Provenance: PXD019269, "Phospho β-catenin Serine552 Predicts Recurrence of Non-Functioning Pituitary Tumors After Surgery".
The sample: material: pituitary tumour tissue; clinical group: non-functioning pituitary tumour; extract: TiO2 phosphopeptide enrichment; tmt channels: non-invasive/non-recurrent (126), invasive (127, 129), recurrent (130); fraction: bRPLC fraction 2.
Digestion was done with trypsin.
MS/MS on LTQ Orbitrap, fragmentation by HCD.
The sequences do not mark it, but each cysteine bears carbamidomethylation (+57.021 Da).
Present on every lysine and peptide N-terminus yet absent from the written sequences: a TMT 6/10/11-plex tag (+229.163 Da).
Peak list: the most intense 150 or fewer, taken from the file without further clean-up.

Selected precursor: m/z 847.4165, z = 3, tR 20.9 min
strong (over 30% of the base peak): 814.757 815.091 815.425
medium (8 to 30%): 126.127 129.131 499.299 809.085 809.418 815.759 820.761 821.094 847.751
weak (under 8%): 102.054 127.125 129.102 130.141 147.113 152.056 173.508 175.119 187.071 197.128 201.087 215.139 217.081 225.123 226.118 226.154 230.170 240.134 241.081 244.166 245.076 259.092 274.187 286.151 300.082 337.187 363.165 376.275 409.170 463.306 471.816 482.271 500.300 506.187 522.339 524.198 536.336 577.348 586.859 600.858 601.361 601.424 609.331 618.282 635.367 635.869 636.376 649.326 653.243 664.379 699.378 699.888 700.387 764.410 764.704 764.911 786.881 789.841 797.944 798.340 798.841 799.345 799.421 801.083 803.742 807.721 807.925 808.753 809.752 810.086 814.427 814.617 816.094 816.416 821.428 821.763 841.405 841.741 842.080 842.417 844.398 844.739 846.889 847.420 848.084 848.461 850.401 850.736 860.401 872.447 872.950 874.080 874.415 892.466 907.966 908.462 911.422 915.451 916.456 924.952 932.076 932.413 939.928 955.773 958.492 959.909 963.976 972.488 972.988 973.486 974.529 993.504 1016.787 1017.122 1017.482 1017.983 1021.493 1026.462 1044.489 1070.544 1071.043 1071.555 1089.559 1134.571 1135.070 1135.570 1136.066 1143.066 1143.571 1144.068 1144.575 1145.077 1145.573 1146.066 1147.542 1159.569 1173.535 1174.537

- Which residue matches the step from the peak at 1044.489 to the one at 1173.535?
  The difference is 129.046, which corresponds to glutamate (E), residue mass 129.043.

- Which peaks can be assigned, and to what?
  175.12 y1, 499.30 y4, 699.38 y6, 915.45 y8, 1044.49 y9, 1173.54 y10, 471.82 b4^2, 536.34 b5^2, 600.86 b6^2, 286.15 y2-NH3, 482.27 y4-NH3, 463.31 b4-NH3^2, 635.37 b7-H3PO4^2, 764.41 b9-H3PO4^2, 807.93 b10-H3PO4^2, 872.45 b11-H3PO4^2, 907.97 b12-H3PO4^2, 972.49 b13-H3PO4^2, 1070.54 b15-H3PO4^2, 1134.57 b16-H3PO4^2, 814.76 precursor-H3PO4^3, 841.74 precursor-NH3^3, 847.42 precursor^3, 197.13 internal-PV, 201.09 internal-EA, 217.08 internal-ES, 241.08 internal-EE-H2O, 259.09 internal-EE, 102.05 imm(E), 230.17 cleaved tag, 126.13 reporter, 127.13 reporter, 129.13 reporter, 130.14 reporter, 500.30 y4 13C, 601.36 b6^2 13C, 635.87 b7-H3PO4^2 13C, 636.38 b7-H3PO4^2 13C2, 764.91 b9-H3PO4^2 13C, 815.09 precursor-H3PO4^3 13C, 815.43 precursor-H3PO4^3 13C2, 815.76 precursor-H3PO4^3 13C3, 842.08 precursor-NH3^3 13C, 842.42 precursor-NH3^3 13C2, 847.75 precursor^3 13C, 848.08 precursor^3 13C2, 872.95 b11-H3PO4^2 13C, 908.46 b12-H3PO4^2 13C, 916.46 y8 13C, 972.99 b13-H3PO4^2 13C, 973.49 b13-H3PO4^2 13C2, 1071.04 b15-H3PO4^2 13C, 1135.07 b16-H3PO4^2 13C, 1135.57 b16-H3PO4^2 13C2, 1136.07 b16-H3PO4^2 13C3, 1174.54 y10 13C

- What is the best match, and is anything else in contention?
  KQAREES(ph)EESEAEPVQR (prob. 99%)

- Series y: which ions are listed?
  y1, y4, y6, y8, y9 and y10.

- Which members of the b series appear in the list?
  b4, b5 and b6.

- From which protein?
  HIRA-interacting protein 3 (HIRIP3, Q9BW71), residues 190 to 206.

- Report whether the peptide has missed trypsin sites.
  2 missed, following K1 and R4.